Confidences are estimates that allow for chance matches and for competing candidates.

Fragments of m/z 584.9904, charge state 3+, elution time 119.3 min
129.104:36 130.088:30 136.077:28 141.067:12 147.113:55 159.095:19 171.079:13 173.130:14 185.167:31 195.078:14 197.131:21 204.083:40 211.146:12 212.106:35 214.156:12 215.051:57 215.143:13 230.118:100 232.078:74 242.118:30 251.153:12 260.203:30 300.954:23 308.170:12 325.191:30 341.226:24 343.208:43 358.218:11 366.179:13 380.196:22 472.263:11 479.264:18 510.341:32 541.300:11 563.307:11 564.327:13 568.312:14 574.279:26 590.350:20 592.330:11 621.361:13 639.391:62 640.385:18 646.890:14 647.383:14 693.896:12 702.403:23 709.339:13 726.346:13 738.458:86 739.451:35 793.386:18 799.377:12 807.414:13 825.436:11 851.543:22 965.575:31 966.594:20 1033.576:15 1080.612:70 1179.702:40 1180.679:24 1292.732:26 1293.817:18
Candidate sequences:
1) AC(+57.02)TQLVDNLVEHILK	0.99
PTMs: carbamidomethylation on C2; Mass error: +14.5 ppm; Share of listed intensity explained: 47%; Backbone bonds with an ion: 11 of 14; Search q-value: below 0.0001; Protein: Nipped-B-like protein (NIPBL, Q6KC79); Position in protein: 1970-1984; Organism: Homo sapiens; Measured neutral mass: 1751.949 Da; Order taken from the database: A1-C2, T3-Q4, H12-I13
Interpreted peaks:
| m/z | ion |
|---|---|
| 738.458 | y6+ |
| 232.078 | b2+ |
| 1080.612 | y9+ |
| 639.391 | y5+ |
| 147.113 | y1+ |
| 204.083 | a2+ |
| 1179.702 | y10+ |
| 129.104 | y1-H2O+ |
| 510.341 | y4+ |
| 965.575 | y8+ |
| 130.088 | y1-NH3+ |
| 260.203 | y2+ |
| 1292.732 | y11+ |
| 574.279 | b5+ |
| 702.403 | y12-NH3++ |
| 851.543 | y7+ |
| 380.196 | int(EHI) |
| 590.350 | y10++ |
| 479.264 | int(LVEH) |
| 646.890 | y11++ |
| 366.179 | int(VEH) |
| 621.361 | y5-H2O+ |

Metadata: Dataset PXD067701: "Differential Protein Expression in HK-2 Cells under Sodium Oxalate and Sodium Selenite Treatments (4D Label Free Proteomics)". The specimen is from Homo sapiens. Recorded for this sample: strain: HK-2; material: cells. For digestion, trypsin was used. Mass spectrometer: Q Exactive. Fragmentation method: HCD.